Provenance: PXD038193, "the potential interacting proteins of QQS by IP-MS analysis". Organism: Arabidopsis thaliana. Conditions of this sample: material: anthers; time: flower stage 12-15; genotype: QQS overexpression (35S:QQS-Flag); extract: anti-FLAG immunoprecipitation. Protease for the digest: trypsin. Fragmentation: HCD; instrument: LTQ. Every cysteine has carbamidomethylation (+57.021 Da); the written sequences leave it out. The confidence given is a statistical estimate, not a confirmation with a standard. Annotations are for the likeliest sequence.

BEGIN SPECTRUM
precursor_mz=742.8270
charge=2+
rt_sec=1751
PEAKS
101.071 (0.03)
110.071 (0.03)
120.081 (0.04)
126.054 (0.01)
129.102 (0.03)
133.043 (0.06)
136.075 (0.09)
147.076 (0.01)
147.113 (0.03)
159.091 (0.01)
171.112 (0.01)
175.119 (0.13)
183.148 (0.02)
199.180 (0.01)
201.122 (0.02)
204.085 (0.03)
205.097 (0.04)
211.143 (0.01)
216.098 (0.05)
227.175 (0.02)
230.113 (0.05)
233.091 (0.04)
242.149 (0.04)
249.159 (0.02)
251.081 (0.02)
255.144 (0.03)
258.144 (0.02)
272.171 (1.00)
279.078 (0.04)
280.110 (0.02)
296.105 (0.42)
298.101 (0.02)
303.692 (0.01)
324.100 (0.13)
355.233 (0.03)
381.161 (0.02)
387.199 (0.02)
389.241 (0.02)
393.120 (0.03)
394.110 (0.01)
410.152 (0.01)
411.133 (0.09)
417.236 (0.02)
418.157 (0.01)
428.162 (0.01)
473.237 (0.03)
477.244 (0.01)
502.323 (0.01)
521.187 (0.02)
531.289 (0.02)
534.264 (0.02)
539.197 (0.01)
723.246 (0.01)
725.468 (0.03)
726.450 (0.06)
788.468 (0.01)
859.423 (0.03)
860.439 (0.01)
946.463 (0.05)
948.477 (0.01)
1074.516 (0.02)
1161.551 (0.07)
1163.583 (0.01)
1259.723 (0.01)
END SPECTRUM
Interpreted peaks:
175.119 → y1 +R
272.171 → y2 +P
387.199 → y3 +D
534.264 → y4 +F
859.423 → y7 +DPI
946.463 → y8 +S
1074.516 → y9 +Q
1161.551 → y10 +S
324.100 → b2 +CY
411.133 → b3 +S
539.197 → b4 +Q
255.144 → y2-NH3
393.120 → b3-H2O
521.187 → b4-H2O
723.246 → b6-H2O
133.043 → a1
296.105 → a2
183.148 → int(PI-CO)
211.143 → int(PI)
216.098 → int(SQ)
418.157 → int(SQSD)
473.237 → int(DPIF)
101.071 → imm(Q)
120.081 → imm(F)
136.075 → imm(Y)
Potential peptides:
- CYSQSDPIFDPR (99%)
Elemental formula: C64H93N17O22S
Monoisotopic mass: 1483.6402 Da
Error: -0.5 ppm
Explained intensity: 74%
Bond coverage: 8 of 11
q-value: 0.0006
Precursor neutral mass: 1483.639 Da